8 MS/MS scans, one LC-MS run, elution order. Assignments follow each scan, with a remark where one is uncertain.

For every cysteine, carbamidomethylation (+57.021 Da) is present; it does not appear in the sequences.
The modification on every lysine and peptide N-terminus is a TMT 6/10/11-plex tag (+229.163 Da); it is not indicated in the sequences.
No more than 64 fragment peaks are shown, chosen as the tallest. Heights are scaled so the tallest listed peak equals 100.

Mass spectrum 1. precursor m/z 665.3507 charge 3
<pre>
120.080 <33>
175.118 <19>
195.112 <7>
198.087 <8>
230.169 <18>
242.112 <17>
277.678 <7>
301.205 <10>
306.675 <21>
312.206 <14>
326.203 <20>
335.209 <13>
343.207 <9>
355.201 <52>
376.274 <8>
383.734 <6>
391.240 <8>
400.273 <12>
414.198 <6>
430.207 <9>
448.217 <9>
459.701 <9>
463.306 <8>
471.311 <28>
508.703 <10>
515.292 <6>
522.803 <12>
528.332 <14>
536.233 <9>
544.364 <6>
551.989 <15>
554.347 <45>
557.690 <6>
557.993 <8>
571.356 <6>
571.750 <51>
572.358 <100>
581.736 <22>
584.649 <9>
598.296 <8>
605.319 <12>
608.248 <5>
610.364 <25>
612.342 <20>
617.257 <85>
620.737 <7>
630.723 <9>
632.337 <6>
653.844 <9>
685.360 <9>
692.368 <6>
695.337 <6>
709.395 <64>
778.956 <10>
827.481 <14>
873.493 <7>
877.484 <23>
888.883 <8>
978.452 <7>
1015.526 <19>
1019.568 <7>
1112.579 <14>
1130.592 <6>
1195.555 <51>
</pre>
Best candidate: AVATPPPSS[Phospho]PAPPTAPAR (confidence 85%) or AVATPPPS[Phospho]SPAPPTAPAR (confidence 15%)
Localization is not certain.
Theoretical neutral mass: 1993.0237 Da
Intensity explained: 41%
Protein's organism: Danio rerio
Precursor neutral mass: 1993.030 Da
Order not fixed by the main ion series: P5-S9, P10-A11, T14-A15, P16-A17
Labelled peaks (best match):
| m/z | ion |
|---|---|
| 175.118 | y1 |
| 343.207 | y3 |
| 515.292 | y5 |
| 612.342 | y6 |
| 306.675 | y6++ |
| 709.395 | y7 |
| 355.201 | y7++ |
| 877.484 | y9 |
| 301.205 | b1 |
| 400.273 | b2 |
| 471.311 | b3 |
| 572.358 | b4 |
| 692.368 | y7-NH3 |
| 1130.592 | y12-H3PO4 |
| 554.347 | b4-H2O |
| 1019.568 | b9-H3PO4 |
| 544.364 | a4 |
| 230.169 | cleaved tag |

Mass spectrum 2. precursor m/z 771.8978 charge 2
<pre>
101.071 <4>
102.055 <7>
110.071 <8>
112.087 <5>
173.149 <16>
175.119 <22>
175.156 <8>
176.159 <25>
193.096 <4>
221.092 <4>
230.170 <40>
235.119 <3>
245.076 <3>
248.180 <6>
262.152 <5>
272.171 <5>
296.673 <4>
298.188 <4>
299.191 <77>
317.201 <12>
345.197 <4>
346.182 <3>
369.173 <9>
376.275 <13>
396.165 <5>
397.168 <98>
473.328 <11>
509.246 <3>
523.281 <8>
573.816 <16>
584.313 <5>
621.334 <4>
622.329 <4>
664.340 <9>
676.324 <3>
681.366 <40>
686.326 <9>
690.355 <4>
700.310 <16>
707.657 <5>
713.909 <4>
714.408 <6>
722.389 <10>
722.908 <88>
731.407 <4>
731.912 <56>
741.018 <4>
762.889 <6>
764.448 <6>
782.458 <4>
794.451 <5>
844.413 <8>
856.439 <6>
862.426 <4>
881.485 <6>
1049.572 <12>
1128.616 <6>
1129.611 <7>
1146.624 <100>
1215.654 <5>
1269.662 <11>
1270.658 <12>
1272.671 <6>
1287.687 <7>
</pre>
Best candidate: S[Phospho]PPASLPPPAGSR (confidence 99%)
Theoretical neutral mass: 1541.7806 Da
Intensity explained: 54%
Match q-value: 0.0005
Protein's organism: Danio rerio
Precursor neutral mass: 1541.781 Da
Order not fixed by the main ion series: P3-A4, P8-G11
Labelled peaks:
| m/z | ion |
|---|---|
| 175.119 | y1 |
| 262.152 | y2 |
| 584.313 | y6 |
| 681.366 | y7 |
| 794.451 | y8 |
| 881.485 | y9 |
| 1049.572 | y11 |
| 1146.624 | y12 |
| 573.816 | y12++ |
| 397.168 | b1 |
| 862.426 | b6 |
| 664.340 | y7-NH3 |
| 1128.616 | y12-H2O |
| 764.448 | b6-H3PO4 |
| 844.413 | b6-H2O |
| 369.173 | a1 |
| 722.908 | parent-H3PO4++ |
| 762.889 | parent-H2O++ |
| 112.087 | Imm-R-NH3 |
| 230.170 | cleaved tag |
| 1129.611 | y12-H2O 13C |

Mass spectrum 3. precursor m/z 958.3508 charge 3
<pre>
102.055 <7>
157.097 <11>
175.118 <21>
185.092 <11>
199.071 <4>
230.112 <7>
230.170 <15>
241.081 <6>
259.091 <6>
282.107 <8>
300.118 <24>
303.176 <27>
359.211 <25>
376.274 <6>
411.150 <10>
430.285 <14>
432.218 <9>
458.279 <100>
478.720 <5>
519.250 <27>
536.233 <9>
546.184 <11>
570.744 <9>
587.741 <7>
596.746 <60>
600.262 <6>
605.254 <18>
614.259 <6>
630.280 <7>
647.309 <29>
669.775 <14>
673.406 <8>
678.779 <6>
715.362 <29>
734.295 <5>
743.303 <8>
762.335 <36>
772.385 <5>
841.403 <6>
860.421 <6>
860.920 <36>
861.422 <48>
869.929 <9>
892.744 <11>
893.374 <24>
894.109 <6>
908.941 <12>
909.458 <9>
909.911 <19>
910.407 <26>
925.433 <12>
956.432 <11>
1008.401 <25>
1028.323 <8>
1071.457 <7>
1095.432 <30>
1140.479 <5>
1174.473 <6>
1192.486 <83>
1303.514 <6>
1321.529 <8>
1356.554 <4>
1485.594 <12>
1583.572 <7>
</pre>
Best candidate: EVPCGS[Phospho]DDS[Phospho]SEEPSDMDQSEQR (confidence 55%) or EVPCGS[Phospho]DDSS[Phospho]EEPSDMDQSEQR (confidence 40%)
Localization is not certain.
Protein's organism: Danio rerio
Precursor neutral mass: 2872.031 Da
Labelled peaks (best match):
| m/z | ion |
|---|---|
| 175.118 | y1 |
| 303.176 | y2 |
| 432.218 | y3 |
| 519.250 | y4 |
| 647.309 | y5 |
| 762.335 | y6 |
| 893.374 | y7 |
| 1008.401 | y8 |
| 1095.432 | y9 |
| 1192.486 | y10 |
| 596.746 | y10++ |
| 1321.529 | y11 |
| 359.211 | b1 |
| 458.279 | b2 |
| 715.362 | b4 |
| 772.385 | b5 |
| 630.280 | y5-NH3 |
| 1174.473 | y10-H2O |
| 587.741 | y10-H2O++ |
| 1303.514 | y11-H2O |
| 841.403 | b6-H3PO4 |
| 956.432 | b7-H3PO4 |
| 1071.457 | b8-H3PO4 |
| 1583.572 | b12-H3PO4 |
| 430.285 | a2 |
| 157.097 | int(PS-CO) |
| 185.092 | int(PS) |
| 241.081 | int(EE-H2O) |
| 259.091 | int(EE) |
| 282.107 | int(PSD-H2O) |
| 300.118 | int(PSD) |
| 546.184 | int(PSDMD) |
| 102.055 | Imm-E |
| 230.170 | cleaved tag |

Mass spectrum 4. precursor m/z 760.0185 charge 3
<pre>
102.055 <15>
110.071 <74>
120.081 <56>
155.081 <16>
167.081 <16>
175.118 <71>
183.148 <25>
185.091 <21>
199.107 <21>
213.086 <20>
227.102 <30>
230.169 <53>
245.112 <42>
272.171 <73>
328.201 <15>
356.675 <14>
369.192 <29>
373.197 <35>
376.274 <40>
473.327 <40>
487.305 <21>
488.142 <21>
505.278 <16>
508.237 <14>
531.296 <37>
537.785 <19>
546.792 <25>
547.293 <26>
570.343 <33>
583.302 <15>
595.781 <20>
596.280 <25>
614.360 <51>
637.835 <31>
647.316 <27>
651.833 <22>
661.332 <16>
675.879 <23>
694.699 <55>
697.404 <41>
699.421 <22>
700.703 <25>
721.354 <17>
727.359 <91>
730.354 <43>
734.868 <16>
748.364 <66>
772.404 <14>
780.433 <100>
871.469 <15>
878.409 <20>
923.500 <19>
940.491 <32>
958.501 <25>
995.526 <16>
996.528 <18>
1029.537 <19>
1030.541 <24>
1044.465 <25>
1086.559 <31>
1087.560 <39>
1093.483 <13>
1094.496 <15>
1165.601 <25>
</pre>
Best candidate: VSDGPSVS[Phospho]PQHPS[Phospho]PTAGLR (confidence 98%)
Theoretical neutral mass: 2277.0395 Da
Intensity explained: 31%
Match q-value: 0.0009
Protein's organism: Danio rerio
Precursor neutral mass: 2277.034 Da
Order not fixed by the main ion series: V1-D3, G4-S6, S8-Q10, P12-S13, P14-L18
Labelled peaks:
| m/z | ion |
|---|---|
| 175.118 | y1 |
| 614.360 | y6 |
| 878.409 | y8 |
| 508.237 | y9++ |
| 531.296 | b3 |
| 772.404 | b6 |
| 871.469 | b7 |
| 780.433 | y8-H3PO4 |
| 940.491 | b8-H3PO4 |
| 1165.601 | b10-H3PO4 |
| 651.833 | b11-H3PO4++ |
| 727.359 | parent-H3PO4+++ |
| 110.071 | Imm-H |
| 230.169 | cleaved tag |

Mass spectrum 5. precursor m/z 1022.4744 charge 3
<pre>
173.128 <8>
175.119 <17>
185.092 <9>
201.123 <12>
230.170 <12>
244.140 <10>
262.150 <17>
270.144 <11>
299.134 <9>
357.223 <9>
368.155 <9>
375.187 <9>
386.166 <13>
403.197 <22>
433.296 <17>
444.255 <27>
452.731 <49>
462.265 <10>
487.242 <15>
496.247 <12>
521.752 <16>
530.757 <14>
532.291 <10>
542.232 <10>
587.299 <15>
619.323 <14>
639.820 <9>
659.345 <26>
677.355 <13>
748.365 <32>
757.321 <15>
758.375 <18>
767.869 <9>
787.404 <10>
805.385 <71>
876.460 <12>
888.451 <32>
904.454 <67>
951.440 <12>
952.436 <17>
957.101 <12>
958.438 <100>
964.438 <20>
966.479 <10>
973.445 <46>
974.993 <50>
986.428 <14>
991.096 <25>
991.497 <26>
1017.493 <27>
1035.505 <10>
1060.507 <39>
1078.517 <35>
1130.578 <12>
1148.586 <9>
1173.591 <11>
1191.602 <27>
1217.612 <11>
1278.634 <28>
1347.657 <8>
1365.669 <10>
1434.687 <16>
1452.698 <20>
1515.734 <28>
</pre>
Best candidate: SQSSEGVSSLSSSPSNSLETQSQSLS[Phospho]R (confidence 85%) or SQSSEGVSSLSSSPSNSLETQSQS[Phospho]LSR (confidence 10%)
Localization is not certain.
Theoretical neutral mass: 3064.4037 Da
Intensity explained: 56%
Protein's organism: Danio rerio
Precursor neutral mass: 3064.401 Da
Order not fixed by the main ion series: S1-S3, P14-E19, T20-Q21, S22-Q23, S24-S26
Labelled peaks (best match):
| m/z | ion |
|---|---|
| 175.119 | y1 |
| 542.232 | y4 |
| 757.321 | y6 |
| 986.428 | y8 |
| 532.291 | b3 |
| 619.323 | b4 |
| 748.365 | b5 |
| 805.385 | b6 |
| 904.454 | b7 |
| 1078.517 | b9 |
| 1191.602 | b10 |
| 1278.634 | b11 |
| 1365.669 | b12 |
| 1452.698 | b13 |
| 244.140 | y2-H3PO4 |
| 357.223 | y3-H3PO4 |
| 444.255 | y4-H3PO4 |
| 659.345 | y6-H3PO4 |
| 787.404 | y7-H3PO4 |
| 888.451 | y8-H3PO4 |
| 1017.493 | y9-H3PO4 |
| 1130.578 | y10-H3PO4 |
| 1217.612 | y11-H3PO4 |
| 1515.734 | y14-H3PO4 |
| 758.375 | y14-H3PO4++ |
| 1060.507 | b9-H2O |
| 1173.591 | b10-H2O |
| 1347.657 | b12-H2O |
| 1434.687 | b13-H2O |
| 876.460 | a7 |
| 173.128 | int(SL-CO) |
| 185.092 | int(SP) |
| 201.123 | int(SL) |
| 299.134 | int(PSN) |
| 375.187 | int(SSLS) |
| 386.166 | int(SPSN) |
| 230.170 | cleaved tag |

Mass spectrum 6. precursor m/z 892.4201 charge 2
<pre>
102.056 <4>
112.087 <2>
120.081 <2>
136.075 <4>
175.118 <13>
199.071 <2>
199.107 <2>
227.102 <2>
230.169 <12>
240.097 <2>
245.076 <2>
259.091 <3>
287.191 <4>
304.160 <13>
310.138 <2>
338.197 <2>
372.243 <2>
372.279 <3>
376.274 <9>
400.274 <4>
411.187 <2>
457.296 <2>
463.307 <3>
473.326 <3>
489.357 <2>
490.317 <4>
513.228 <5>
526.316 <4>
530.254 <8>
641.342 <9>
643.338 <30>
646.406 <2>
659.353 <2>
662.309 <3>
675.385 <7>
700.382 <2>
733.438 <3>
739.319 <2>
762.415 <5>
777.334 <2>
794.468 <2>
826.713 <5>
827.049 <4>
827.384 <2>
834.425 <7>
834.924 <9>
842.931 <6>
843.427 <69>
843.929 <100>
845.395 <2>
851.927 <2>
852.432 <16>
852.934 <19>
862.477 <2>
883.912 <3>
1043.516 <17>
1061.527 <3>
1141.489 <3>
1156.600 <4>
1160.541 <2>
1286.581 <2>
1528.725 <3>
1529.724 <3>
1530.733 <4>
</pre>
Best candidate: GLGS[Phospho]DSISDLPEER (confidence 98%)
Theoretical neutral mass: 1782.8240 Da
Intensity explained: 68%
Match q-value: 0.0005
Protein's organism: Danio rerio
Precursor neutral mass: 1782.826 Da
Order not fixed by the main ion series: S6-I7, S8-D9, P11-E12
Labelled peaks:
| m/z | ion |
|---|---|
| 175.118 | y1 |
| 304.160 | y2 |
| 530.254 | y4 |
| 643.338 | y5 |
| 845.395 | y7 |
| 1160.541 | y10 |
| 287.191 | b1 |
| 400.274 | b2 |
| 457.296 | b3 |
| 739.319 | b5 |
| 1141.489 | b9 |
| 513.228 | y4-NH3 |
| 827.384 | y7-H2O |
| 1286.581 | y12-H3PO4 |
| 526.316 | b4-H3PO4 |
| 641.342 | b5-H3PO4 |
| 1043.516 | b9-H3PO4 |
| 1156.600 | b10-H3PO4 |
| 372.279 | a2 |
| 843.427 | parent-H3PO4++ |
| 199.107 | int(PE-CO) |
| 227.102 | int(PE) |
| 259.091 | int(EE) |
| 102.056 | Imm-E |
| 112.087 | Imm-R-NH3 |
| 230.169 | cleaved tag |
| 843.929 | parent-H3PO4++ 13C |

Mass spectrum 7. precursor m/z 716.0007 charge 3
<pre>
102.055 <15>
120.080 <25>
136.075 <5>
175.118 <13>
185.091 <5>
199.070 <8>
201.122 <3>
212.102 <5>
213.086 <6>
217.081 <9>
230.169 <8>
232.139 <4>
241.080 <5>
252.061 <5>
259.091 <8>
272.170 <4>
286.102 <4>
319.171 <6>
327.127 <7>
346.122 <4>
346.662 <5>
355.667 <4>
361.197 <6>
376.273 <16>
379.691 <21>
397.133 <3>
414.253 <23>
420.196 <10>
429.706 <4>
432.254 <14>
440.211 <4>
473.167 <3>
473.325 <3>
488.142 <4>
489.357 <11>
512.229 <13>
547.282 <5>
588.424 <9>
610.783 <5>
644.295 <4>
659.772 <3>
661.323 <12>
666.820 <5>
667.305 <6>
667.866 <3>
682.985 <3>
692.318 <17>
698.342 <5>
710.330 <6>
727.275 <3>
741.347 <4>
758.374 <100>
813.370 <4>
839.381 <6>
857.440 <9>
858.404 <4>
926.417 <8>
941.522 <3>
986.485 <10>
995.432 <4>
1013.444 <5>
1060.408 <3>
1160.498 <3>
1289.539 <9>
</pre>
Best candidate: TT[Phospho]PTFSSEEVPNDLSGR (confidence 85%) or T[Phospho]TPTFSSEEVPNDLSGR (confidence 10%)
Localization is not certain.
Theoretical neutral mass: 2144.9830 Da
Intensity explained: 71%
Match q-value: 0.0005
Protein's organism: Danio rerio
Precursor neutral mass: 2144.980 Da
Order not fixed by the main ion series: T1-T2, P3-T4, F5-E8
Labelled peaks (best match):
| m/z | ion |
|---|---|
| 175.118 | y1 |
| 232.139 | y2 |
| 319.171 | y3 |
| 432.254 | y4 |
| 547.282 | y5 |
| 661.323 | y6 |
| 758.374 | y7 |
| 379.691 | y7++ |
| 857.440 | y8 |
| 986.485 | y9 |
| 512.229 | b2 |
| 710.330 | b4 |
| 1160.498 | b8 |
| 1289.539 | b9 |
| 644.295 | y6-NH3 |
| 741.347 | y7-NH3 |
| 414.253 | b2-H3PO4 |
| 692.318 | b4-H2O |
| 839.381 | b5-H2O |
| 926.417 | b6-H2O |
| 1013.444 | b7-H2O |
| 199.070 | int(SE-H2O) |
| 201.122 | int(LS) |
| 212.102 | int(PN) |
| 217.081 | int(SE) |
| 241.080 | int(EE-H2O) |
| 259.091 | int(EE) |
| 327.127 | int(PND) |
| 346.122 | int(SEE) |
| 440.211 | int(EVPN) |
| 102.055 | Imm-E |
| 120.080 | Imm-F |
| 230.169 | cleaved tag |

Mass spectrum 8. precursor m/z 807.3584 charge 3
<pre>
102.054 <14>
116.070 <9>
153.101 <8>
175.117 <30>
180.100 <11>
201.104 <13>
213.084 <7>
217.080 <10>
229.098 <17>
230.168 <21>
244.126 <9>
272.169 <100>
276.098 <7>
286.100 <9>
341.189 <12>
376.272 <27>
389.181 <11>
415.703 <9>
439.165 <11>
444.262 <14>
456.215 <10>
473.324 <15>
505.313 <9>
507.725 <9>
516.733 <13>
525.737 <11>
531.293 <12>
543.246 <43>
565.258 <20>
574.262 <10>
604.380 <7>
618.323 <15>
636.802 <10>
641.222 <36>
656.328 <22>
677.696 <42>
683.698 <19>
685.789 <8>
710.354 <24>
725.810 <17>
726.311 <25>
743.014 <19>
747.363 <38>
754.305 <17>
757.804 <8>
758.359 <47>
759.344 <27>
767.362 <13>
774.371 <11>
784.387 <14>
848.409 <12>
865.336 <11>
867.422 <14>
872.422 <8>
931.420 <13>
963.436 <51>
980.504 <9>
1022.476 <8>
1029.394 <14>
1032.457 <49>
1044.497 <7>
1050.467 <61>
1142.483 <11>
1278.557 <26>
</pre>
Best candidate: VDSSETDSPMLM[Oxidation]QISDS[Phospho]PR (confidence 99%)
Theoretical neutral mass: 2419.0487 Da
Intensity explained: 62%
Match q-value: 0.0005
Protein's organism: Danio rerio
Precursor neutral mass: 2419.053 Da
Order not fixed by the main ion series: V1-D2, P9-M10, M12-Q13, S15-D16
Labelled peaks:
| m/z | ion |
|---|---|
| 175.117 | y1 |
| 272.169 | y2 |
| 439.165 | y3 |
| 641.222 | y5 |
| 754.305 | y6 |
| 1029.394 | y8 |
| 1142.483 | y9 |
| 685.789 | y11++ |
| 444.262 | b2 |
| 531.293 | b3 |
| 618.323 | b4 |
| 747.363 | b5 |
| 848.409 | b6 |
| 963.436 | b7 |
| 1050.467 | b8 |
| 1278.557 | b10 |
| 341.189 | y3-H3PO4 |
| 456.215 | y4-H3PO4 |
| 543.246 | y5-H3PO4 |
| 656.328 | y6-H3PO4 |
| 784.387 | y7-H3PO4 |
| 865.336 | y7-NH3 |
| 931.420 | y8-H3PO4 |
| 1044.497 | y9-H3PO4 |
| 636.802 | y11-H3PO4++ |
| 1032.457 | b8-H2O |
| 1022.476 | a8 |
| 201.104 | int(PM-CO) |
| 217.080 | int(SE) |
| 229.098 | int(PM) |
| 276.098 | int(M[Oxidation]Q) |
| 389.181 | int(LM[Oxidation]Q) |
| 102.054 | Imm-E |
| 230.168 | cleaved tag |

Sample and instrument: Sampled organism(s): Danio rerio. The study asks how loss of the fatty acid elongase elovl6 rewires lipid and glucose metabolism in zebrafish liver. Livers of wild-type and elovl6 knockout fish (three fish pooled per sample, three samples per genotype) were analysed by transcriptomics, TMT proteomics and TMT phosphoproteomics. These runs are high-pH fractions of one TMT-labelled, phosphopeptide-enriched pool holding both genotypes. Experimental condition: material: liver; extract: IMAC phosphopeptide enrichment; tmt mix: wild type and elovl6 knockout livers. Proteolysis was carried out with trypsin. The fragmentation method was HCD, and the measurements were made on Q Exactive Plus.